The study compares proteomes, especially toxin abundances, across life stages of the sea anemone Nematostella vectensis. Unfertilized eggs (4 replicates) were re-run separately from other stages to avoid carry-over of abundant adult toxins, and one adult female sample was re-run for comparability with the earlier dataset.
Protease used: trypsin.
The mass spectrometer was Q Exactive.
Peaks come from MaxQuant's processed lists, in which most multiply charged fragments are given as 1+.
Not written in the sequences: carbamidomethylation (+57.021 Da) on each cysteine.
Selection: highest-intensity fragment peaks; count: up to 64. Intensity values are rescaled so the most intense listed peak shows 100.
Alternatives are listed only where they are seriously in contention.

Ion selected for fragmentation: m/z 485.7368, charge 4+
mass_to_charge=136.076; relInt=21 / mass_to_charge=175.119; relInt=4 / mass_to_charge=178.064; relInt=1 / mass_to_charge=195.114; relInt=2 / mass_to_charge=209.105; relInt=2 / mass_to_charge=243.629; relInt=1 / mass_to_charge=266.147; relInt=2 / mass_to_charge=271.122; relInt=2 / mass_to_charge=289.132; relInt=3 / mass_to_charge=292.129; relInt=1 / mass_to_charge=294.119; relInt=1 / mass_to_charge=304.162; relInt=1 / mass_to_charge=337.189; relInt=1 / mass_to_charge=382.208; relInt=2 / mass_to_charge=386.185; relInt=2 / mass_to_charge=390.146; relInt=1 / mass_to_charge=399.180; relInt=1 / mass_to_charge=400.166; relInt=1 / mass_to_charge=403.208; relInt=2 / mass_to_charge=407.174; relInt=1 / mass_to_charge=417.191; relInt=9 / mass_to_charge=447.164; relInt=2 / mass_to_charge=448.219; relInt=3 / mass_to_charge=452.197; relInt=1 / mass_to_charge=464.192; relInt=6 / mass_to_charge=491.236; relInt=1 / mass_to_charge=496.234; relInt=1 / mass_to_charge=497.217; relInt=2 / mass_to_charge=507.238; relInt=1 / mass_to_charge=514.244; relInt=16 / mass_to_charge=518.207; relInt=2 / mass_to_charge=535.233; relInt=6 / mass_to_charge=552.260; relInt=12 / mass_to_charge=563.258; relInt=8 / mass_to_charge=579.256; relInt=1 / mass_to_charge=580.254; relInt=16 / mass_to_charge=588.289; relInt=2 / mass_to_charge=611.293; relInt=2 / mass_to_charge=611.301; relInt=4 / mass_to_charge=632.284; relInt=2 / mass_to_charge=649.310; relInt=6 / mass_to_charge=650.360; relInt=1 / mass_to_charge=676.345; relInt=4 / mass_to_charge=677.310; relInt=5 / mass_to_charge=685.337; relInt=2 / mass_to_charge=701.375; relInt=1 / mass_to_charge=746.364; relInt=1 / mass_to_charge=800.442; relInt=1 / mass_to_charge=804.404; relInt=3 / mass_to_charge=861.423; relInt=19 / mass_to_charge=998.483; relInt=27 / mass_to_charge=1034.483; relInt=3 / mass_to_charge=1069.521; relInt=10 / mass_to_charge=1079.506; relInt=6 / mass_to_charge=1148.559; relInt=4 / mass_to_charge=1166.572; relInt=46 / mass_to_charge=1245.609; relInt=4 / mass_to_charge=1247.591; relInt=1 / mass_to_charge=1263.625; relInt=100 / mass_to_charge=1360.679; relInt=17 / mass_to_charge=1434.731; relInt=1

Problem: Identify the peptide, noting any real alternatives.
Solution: CKQYPPPAHGQIVCER (prob. 99%)

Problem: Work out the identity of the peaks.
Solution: y1 (175.119); y2 (304.162); y3 (464.192); y4 (563.258); y5 (676.345); y6 (804.404); y7 (861.423); y8 (998.483); y9 (1069.521); y10 (1166.572); y11 (1263.625); y12 (1360.679); b2 (289.132); b3 (417.191); b4 (580.254); b5 (677.310); b9 (1079.506); y3-NH3 (447.164); y8-NH3++ (491.236); y10-H2O (1148.559); y11-H2O (1245.609); b2-H2O (271.122); b3-H2O (399.180); b3-NH3 (400.166); a4 (552.260); a5 (649.310); int(PP) (195.114); int(AH) (209.105); int(QY) (292.129); int(PPAH) (403.208); int(PPAHGQ) (588.289); imm(Y) (136.076)

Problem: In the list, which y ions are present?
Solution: y1, y2, y3, y4, y5, y6, y7, y8, y9, y10, y11 and y12.

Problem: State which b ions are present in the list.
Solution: b2, b3, b4, b5 and b9.